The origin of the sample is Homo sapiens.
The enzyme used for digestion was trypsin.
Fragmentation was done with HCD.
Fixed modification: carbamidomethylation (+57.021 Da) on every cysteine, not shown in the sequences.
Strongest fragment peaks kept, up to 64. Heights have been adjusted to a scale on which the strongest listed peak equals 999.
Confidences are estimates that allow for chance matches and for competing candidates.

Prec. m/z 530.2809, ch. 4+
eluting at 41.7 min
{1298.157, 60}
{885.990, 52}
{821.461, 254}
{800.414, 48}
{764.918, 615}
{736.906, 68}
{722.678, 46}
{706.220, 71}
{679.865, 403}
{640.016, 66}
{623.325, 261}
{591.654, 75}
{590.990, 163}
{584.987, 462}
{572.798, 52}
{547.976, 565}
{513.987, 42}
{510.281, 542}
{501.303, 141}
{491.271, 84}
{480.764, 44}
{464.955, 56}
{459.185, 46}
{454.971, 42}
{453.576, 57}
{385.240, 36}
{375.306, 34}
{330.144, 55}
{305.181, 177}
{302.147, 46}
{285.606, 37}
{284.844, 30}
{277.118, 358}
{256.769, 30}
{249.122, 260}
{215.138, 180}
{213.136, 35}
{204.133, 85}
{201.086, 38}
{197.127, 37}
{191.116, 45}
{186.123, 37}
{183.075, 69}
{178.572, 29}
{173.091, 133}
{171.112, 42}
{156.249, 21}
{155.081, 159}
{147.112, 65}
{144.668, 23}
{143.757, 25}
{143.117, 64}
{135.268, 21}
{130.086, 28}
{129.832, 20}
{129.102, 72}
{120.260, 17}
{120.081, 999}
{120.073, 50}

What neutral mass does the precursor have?
From (m/z − 1.00728) × 4 we get 2117.094 Da.

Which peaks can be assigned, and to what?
{"120.081": "imm(F)", "129.102": "y1-H2O", "130.086": "y1-NH3", "143.117": "internal-IG-CO", "147.112": "y1", "171.112": "internal-IG", "173.091": "a2", "183.075": "b2-H2O", "186.123": "y2-H2O", "197.127": "internal-PV", "201.086": "b2", "204.133": "y2", "215.138": "internal-LT", "249.122": "internal-FE-CO", "277.118": "internal-FE", "305.181": "y3", "330.144": "b3-H2O", "453.576": "y12(3+)", "459.185": "b4-H2O", "491.271": "y13(3+)", "501.303": "y5", "510.281": "y14(3+)", "547.976": "y15(3+)", "572.798": "y10(2+)", "590.990": "y16(3+)", "623.325": "y11(2+)", "640.016": "y17(3+)", "679.865": "y12(2+)", "764.918": "y14(2+)", "821.461": "y15(2+)", "885.990": "y16(2+)"}

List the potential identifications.
1) EAFEIGLLTKRDDEPVTGK (confident, 99%)

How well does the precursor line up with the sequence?
The calculated m/z is 530.2824, so the error is -2.8 ppm.